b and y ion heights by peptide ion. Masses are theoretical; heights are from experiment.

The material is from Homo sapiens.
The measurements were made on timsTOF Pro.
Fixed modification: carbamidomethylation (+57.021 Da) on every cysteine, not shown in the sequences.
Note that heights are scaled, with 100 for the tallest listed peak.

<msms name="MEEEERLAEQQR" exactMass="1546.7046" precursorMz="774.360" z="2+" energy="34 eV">
<peak_mz>303.178 519.176 560.279 744.400 988.440 1117.483 1373.600</peak_mz>
<relInt>68.0 72.8 100.0 69.9 43.7 44.7 71.8</relInt>
<label>"y2" "b4" "y4" "y6" "b8" "b9" "b11"</label>
</msms>

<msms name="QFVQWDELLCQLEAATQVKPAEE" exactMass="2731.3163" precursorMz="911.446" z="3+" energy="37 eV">
<peak_mz>276.134 445.193 503.261 573.288 672.356 689.341 800.415 901.463 1043.537 1046.494 1159.578 1229.102 1302.636</peak_mz>
<relInt>71.9 100.0 95.0 81.0 63.7 34.7 7.4 62.0 61.2 51.3 33.9 57.1 43.8</relInt>
<label>"b2" "y4" "b4" "y5" "y6" "b5" "y7" "y8" "y10" "b8" "b9" "y21(2+)" "y22(2+)"</label>
</msms>

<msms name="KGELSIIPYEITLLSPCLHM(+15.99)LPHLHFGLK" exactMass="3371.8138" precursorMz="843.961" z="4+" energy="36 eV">
<peak_mz>214.629 464.287 474.774 501.287 565.808 601.346 604.834 622.350 628.366 672.874 673.364 729.416 729.906 741.451 809.921 858.447 901.963 948.541 958.505 1001.567 1015.047 1065.571 1130.609 1186.635 1243.693 1458.804</peak_mz>
<relInt>5.4 34.1 55.7 69.5 30.5 66.5 100.0 52.7 53.9 48.5 35.9 49.1 79.6 53.3 29.3 59.3 30.5 12.6 49.7 52.7 63.5 35.9 33.5 50.3 58.1 45.5</relInt>
<label>"b4(2+)" "y4" "y8(2+)" "b9(2+)" "b10(2+)" "y5" "y10(2+)" "b11(2+)" "b6" "b12(2+)" "y11(2+)" "b13(2+)" "y12(2+)" "b7" "y13(2+)" "y14(2+)" "y15(2+)" "y8" "y16(2+)" "b9" "y17(2+)" "y18(2+)" "b10" "y20(2+)" "b11" "y12"</label>
</msms>

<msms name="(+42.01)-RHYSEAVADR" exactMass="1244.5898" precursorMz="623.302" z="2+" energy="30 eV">
<peak_mz>290.146 499.241 531.289 586.273 660.331 715.316 885.421 956.458 1047.485</peak_mz>
<relInt>77.8 40.9 24.4 39.8 100.0 54.0 46.0 59.1 25.0</relInt>
<label>"y2" "b3" "y5" "b4" "y6" "b5" "b7" "b8" "y9"</label>
</msms>

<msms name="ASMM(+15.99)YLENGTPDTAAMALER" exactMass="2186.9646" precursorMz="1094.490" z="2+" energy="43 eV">
<peak_mz>761.397 1074.525 1114.454 1232.594 1346.637</peak_mz>
<relInt>76.2 39.3 64.3 40.5 100.0</relInt>
<label>"y7" "y10" "b10" "y12" "y13"</label>
</msms>

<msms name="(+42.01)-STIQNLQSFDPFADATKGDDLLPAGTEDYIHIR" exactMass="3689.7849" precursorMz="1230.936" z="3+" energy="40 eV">
<peak_mz>344.182 472.240 586.283 636.323 692.865 699.367 914.458 945.479 1043.034 1259.111 1271.638</peak_mz>
<relInt>26.7 42.4 40.1 100.0 51.2 47.7 33.1 12.8 28.5 48.3 20.3</relInt>
<label>"b3" "b4" "b5" "y11(2+)" "y12(2+)" "b6" "b8" "y7" "y19(2+)" "b23(2+)" "y11"</label>
</msms>

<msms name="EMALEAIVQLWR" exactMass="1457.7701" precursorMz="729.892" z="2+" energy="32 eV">
<peak_mz>261.090 474.282 574.254 602.341 645.291 701.409 758.375 814.493 885.531 1014.573</peak_mz>
<relInt>100.0 96.0 27.6 53.6 55.1 47.2 59.9 81.1 50.4 55.9</relInt>
<label>"b2" "y3" "b5" "y4" "b6" "y5" "b7" "y6" "y7" "y8"</label>
</msms>

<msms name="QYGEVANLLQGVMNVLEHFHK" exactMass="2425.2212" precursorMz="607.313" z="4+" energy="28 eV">
<peak_mz>478.193 512.272 577.262 648.299 655.837 697.342 719.867 762.342 810.426 875.426 909.494 925.491 988.510 1023.537 1438.726</peak_mz>
<relInt>100.0 73.2 67.5 36.6 85.4 48.0 95.2 52.0 66.7 35.8 83.8 51.2 72.4 63.4 48.8</relInt>
<label>"b4" "y8(2+)" "b5" "b6" "y11(2+)" "y5" "y12(2+)" "b7" "y6" "b8" "y7" "y16(2+)" "b9" "y8" "y12"</label>
</msms>

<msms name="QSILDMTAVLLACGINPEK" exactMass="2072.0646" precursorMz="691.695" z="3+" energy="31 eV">
<peak_mz>657.357 693.376 860.418 888.424 1114.593</peak_mz>
<relInt>92.1 43.4 100.0 11.8 36.8</relInt>
<label>"y6" "y13(2+)" "b8" "y8" "y10"</label>
</msms>